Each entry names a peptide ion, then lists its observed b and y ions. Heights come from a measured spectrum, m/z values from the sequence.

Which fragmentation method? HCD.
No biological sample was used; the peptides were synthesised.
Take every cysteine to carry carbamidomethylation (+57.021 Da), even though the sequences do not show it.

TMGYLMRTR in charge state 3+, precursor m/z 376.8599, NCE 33
175.1190 17 y1
233.0954 2 b2
276.1666 6 y2
282.1577 4 y4++
338.6998 8 y5++
420.2314 9 y6++
448.7422 100 y7++
514.2625 31 y8++
563.3082 4 y4
676.3923 3 y5

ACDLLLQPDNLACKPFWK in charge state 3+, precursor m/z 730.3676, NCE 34
147.1128 17 y1
232.0750 40 b2
333.1921 24 y2
347.1020 100 b3
460.1860 20 b4
480.2605 4 y3
573.2701 11 b5
577.3133 56 y4
582.3051 11 y9++
639.8186 8 y10++
686.3542 3 b6
688.3450 65 y11++
705.4083 14 y5
752.3743 4 y12++
808.9163 5 y13++
814.4128 2 b7
865.4389 24 y6
936.4760 37 y7
1049.5601 9 y8
1163.6030 10 y9
1278.6300 6 y10
1375.6827 69 y11
1503.7413 2 y12

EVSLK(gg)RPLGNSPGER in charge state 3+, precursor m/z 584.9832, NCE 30
175.1190 2 y1
229.1183 6 b2
229.6215 2 y4++
316.1503 1 b3
414.2403 1 b6++
458.2358 9 y4
463.7382 2 y9++
541.7887 20 y10++
545.2678 4 y5
659.3107 2 y6
662.8577 34 y11++
716.3322 8 y7
719.3997 16 y12++
762.9157 100 y13++
812.4499 2 y14++
926.4690 4 y9

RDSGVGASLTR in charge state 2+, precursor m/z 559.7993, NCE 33
175.1190 100 y1
272.1353 36 b2
359.1674 7 b3
389.2507 6 y3
416.1888 5 b4
472.7434 8 b10++
476.2827 4 y4
515.2573 9 b5
547.3198 4 y5
572.2787 9 b6
604.3413 12 y6
643.3158 17 b7
730.3478 33 b8
760.4312 14 y8
843.4319 32 b9
847.4632 55 y9
944.4796 35 b10
962.4902 37 y10

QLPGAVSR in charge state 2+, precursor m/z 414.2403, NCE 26
175.1190 1 y1
242.1499 10 b2
262.1510 2 y2
293.6690 56 y6++
361.2194 3 y3
432.2565 3 y4
489.2780 12 y5
586.3307 100 y6

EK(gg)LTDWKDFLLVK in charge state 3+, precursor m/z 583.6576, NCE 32
147.1128 56 y1
246.1812 30 y2
359.2653 11 y3
372.1878 16 b2
431.7735 11 y7++
472.3493 6 y4
485.2718 12 b3
524.8131 100 y8++
582.3266 6 y9++
619.4178 19 y5
632.8505 32 y10++
689.3925 46 y11++
701.3464 9 b5
734.4447 97 y6
810.4614 5 y12++
862.5397 38 y7
1048.6190 12 y8
1163.6459 8 y9
1264.6936 6 y10

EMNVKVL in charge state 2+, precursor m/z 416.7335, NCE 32
132.1019 100 y1
231.1703 23 y2
261.0904 5 b2
359.2653 85 y3
375.1333 7 b3
458.3337 15 y4
474.2017 5 b4
572.3766 20 y5
701.3651 8 b6

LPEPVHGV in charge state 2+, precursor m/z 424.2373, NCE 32
118.0863 2 y1
175.1077 7 y2
211.1441 8 b2
254.6475 3 y5++
312.1666 80 y3
340.1867 3 b3
367.6952 75 y7++
411.2350 7 y4
508.2878 100 y5
536.3079 2 b5
637.3304 17 y6
734.3832 21 y7

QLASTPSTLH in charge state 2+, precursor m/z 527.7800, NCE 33
156.0768 100 y1
242.1499 13 b2
269.1608 12 y2
277.6503 7 y5++
313.1870 6 b3
370.2085 5 y3
400.2191 2 b4
457.2405 5 y4
554.2933 48 y5
655.3409 12 y6
742.3730 14 y7
813.4101 30 y8
926.4942 4 y9

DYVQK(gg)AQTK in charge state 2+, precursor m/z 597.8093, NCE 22
147.1128 12 y1
248.1605 23 y2
279.0975 71 b2
376.2191 19 y3
378.1660 45 b3
409.2299 20 y6++
447.2562 43 y4
458.7642 100 y7++
506.2245 12 b4
540.2958 23 y8++
689.3940 58 y5
748.3624 24 b5
817.4526 100 y6
819.3995 12 b6
916.5211 44 y7
947.4581 16 b7
1048.5059 12 b8

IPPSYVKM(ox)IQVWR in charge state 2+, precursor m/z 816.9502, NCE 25
211.1441 19 b2
657.3607 4 b6
711.8818 19 y11++
760.4081 100 y12++
785.4556 41 b7
976.5397 7 y7
1422.7562 30 y11

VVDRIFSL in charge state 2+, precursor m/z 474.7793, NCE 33
132.1019 16 y1
199.1441 7 b2
219.1339 25 y2
470.2722 16 b4
583.3562 17 b5
635.3875 12 y5
730.4246 27 b6
750.4145 100 y6
817.4567 18 b7
849.4828 57 y7